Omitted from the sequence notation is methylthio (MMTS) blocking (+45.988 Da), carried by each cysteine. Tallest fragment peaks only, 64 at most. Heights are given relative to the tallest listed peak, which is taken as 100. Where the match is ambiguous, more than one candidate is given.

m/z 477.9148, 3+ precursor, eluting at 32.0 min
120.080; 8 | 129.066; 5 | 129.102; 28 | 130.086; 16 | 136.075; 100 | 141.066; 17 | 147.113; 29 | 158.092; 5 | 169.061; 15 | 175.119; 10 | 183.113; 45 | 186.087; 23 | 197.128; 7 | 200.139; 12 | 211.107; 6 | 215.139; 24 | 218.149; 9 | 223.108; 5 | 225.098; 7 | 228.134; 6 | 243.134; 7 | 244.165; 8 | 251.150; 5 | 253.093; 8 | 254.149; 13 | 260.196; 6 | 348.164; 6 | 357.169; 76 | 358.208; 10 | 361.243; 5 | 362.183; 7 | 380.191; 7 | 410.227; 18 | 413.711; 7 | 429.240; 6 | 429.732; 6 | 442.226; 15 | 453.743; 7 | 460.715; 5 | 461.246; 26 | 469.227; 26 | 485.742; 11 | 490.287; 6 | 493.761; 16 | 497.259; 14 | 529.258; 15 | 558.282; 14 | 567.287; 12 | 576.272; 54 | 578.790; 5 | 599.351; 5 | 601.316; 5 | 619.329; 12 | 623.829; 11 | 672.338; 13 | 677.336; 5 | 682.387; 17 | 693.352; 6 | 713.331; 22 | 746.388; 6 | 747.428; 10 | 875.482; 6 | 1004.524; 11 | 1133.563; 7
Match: ANLEEQKEETLK
How sure: 99%
PTMs: none | Matched intensity: 28% | Backbone bonds with an ion: 10 of 11 | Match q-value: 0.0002 | Observed mass: 1430.723 Da | Order not shown by the fragments: A1-N2
What each peak is:
m/z 147.11: y1
m/z 129.10: y1-H2O
m/z 186.09: b2
m/z 130.09: y1-NH3
m/z 493.76: y8-H2O++
m/z 169.06: b2-NH3
m/z 558.28: y9-H2O++
m/z 672.34: y11-NH3++
m/z 619.33: y5
m/z 567.29: y9++
m/z 623.83: y10++
m/z 1004.52: y8
m/z 747.43: y6
m/z 1133.56: y9
m/z 429.73: y7-NH3++
m/z 490.29: y4
m/z 875.48: y7
m/z 429.24: y7-H2O++
m/z 260.20: y2
m/z 158.09: a2
m/z 361.24: y3
m/z 601.32: y5-H2O

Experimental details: Material from Marchantia polymorpha was analysed. Protein cleavage by trypsin. Instrument: Orbitrap Exploris 480 (fragmentation by HCD).